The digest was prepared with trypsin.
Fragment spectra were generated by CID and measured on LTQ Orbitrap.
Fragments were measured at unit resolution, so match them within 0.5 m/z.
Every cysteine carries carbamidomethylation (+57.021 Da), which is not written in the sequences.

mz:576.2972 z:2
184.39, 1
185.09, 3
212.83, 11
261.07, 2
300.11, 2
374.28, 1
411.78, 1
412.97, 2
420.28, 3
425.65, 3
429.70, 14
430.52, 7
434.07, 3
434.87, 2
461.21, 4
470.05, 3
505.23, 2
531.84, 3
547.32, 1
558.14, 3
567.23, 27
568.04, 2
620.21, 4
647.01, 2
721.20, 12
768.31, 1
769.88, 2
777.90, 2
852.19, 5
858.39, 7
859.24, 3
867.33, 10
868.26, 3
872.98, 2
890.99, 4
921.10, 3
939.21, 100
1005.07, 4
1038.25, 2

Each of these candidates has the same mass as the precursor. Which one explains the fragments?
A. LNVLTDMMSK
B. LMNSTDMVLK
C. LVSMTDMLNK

Option C.

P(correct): 99%
Peak labels:
185.09 → a2
212.83 → b2
261.07 → y2
412.97 → b4-18
470.05 → y8^2
567.23 → prec-18^2
620.21 → y5
647.01 → b6
721.20 → y6
852.19 → y7
921.10 → y8-18
939.21 → y8